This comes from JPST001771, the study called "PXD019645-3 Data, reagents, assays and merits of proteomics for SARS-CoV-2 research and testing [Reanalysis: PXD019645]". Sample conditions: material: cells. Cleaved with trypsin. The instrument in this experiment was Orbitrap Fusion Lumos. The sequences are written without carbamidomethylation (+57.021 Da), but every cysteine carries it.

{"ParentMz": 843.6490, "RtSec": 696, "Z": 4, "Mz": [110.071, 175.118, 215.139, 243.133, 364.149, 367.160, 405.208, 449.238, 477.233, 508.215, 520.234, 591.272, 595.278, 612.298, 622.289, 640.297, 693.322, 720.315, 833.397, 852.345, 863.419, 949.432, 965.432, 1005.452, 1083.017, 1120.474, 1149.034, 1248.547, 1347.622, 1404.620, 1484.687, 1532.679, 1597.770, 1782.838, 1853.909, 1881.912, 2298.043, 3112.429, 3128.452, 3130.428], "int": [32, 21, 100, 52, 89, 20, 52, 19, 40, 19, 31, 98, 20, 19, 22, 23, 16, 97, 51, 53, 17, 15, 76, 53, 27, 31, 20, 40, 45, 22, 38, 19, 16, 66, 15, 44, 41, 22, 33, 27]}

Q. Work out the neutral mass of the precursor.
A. First m/z − 1.00728, then × 4: 3370.567 Da.

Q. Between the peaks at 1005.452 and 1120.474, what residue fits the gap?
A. Subtraction gives 115.022, which matches the residue mass of aspartate (D) (115.027).

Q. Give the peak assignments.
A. 175.12 y1 | 405.21 y3 | 520.23 y4 | 591.27 y5 | 720.32 y6 | 833.40 y7 | 1005.45 y9 | 1120.47 y10 | 1404.62 y13 | 1532.68 y14 | 1782.84 y16 | 1083.02 y19^2+ | 243.13 b2 | 965.43 b9 | 3112.43 y28-NH3 | 595.28 b6-H2O | 215.14 a2 | 508.22 int. PSEGH | 110.07 imm. H

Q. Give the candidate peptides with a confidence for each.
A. LEPSEGHSQELPWVHLQGVQDGDLEADTER [almost certain, 99%]